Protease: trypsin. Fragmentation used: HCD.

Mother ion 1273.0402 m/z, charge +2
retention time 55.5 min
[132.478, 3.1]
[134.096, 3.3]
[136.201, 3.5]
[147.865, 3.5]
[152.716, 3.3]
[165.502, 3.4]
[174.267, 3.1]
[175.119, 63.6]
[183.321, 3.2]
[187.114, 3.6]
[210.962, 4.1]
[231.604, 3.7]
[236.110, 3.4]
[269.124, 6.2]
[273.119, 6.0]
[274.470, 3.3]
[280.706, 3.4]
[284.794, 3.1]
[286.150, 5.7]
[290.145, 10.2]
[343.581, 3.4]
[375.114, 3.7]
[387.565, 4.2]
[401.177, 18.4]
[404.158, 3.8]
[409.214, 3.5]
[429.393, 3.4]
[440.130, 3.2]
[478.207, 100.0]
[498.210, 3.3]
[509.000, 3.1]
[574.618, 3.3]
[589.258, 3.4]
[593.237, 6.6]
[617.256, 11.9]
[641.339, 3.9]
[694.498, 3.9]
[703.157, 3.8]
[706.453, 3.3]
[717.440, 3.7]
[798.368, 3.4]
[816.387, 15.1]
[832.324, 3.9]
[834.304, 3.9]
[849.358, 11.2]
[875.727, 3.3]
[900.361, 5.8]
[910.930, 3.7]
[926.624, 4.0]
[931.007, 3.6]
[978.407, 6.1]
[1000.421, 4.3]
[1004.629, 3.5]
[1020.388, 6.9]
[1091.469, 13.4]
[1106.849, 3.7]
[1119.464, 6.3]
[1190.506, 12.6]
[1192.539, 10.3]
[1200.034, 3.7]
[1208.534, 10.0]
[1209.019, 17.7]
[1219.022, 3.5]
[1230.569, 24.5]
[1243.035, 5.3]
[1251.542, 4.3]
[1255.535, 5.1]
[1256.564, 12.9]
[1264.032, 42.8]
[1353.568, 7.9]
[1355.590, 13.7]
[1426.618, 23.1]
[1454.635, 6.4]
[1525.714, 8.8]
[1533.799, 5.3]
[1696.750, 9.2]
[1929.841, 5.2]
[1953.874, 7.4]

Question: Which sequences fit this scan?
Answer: ERDSEGC[Carbamidomethyl]WVAYTLEQQDGMDR (99%)

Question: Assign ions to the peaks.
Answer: y(1) at 175.119 | b(2)-17 at 269.124 | y(2)-17 at 273.119 | b(2) at 286.150 | y(2) at 290.145 | b(3) at 401.177 | y(3)-17 at 404.158 | y(4) at 478.207 | a(5) at 589.258 | y(5) at 593.237 | b(5) at 617.256 | y(7)-17 at 832.324 | b(7) at 834.304 | y(7) at 849.358 | y(8) at 978.407 | b(8) at 1020.388 | y(9) at 1091.469 | b(9) at 1119.464 | b(10) at 1190.506 | y(10) at 1192.539 | y(20)^2 at 1208.534 | prec-18^2 at 1264.032 | b(11) at 1353.568 | y(11) at 1355.590 | y(12) at 1426.618 | y(13) at 1525.714 | b(14) at 1696.750

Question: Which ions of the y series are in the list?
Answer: y1, y2, y4, y5, y7, y8, y9, y10, y11, y12, y13 and y20.

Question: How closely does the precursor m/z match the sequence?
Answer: The calculated value is m/z 1273.0396, and the resulting error is +0.5 ppm.

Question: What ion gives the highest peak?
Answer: That's y(4) at m/z 478.207, in other words the last 4 residues (GMDR), charge 1+.

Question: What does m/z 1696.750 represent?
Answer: m/z 1696.750 represents b(14), namely the first 14 residues (ERDSEGCWVAYTLE), charge 1+.